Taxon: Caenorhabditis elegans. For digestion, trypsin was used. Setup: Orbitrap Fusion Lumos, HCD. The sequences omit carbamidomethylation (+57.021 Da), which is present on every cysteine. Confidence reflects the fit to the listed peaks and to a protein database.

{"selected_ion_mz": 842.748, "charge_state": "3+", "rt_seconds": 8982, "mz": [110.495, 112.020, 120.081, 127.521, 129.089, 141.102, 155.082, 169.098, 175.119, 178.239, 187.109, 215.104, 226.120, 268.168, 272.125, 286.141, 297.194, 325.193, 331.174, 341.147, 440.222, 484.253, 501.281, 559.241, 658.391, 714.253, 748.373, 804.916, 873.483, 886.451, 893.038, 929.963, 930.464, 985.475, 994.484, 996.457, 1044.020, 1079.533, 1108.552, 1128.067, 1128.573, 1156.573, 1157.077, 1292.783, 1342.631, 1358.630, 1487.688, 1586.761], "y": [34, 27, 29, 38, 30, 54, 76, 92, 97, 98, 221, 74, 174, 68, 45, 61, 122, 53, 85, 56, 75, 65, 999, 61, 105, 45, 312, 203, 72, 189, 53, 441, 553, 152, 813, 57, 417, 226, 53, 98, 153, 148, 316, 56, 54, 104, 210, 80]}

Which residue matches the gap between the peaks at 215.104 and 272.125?
A residue mass of 57.021, that of glycine (G), matches the observed gap of 57.021.

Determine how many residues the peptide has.
It has 23 residues.

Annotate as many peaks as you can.
120.081: imm. F
141.102: internal PA-CO
155.082: internal GP
169.098: internal PA
175.119: y1
187.109: a2
215.104: b2
226.120: internal GPA
268.168: internal PAV
272.125: b3
341.147: internal DPAG
440.222: b5
484.253: y5-NH3
501.281: y5
748.373: y13++
804.916: y14++
886.451: y15++
929.963: y16++
930.464: y16++ iso1
985.475: y17-H2O++
994.484: y17++
1044.020: y18++
1079.533: y19++
1128.067: y20++
1128.573: y20++ iso1
1156.573: y21++
1157.077: y21++ iso1

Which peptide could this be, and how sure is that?
1. DVGPAVESYIGFIENYRDPAGTR - firm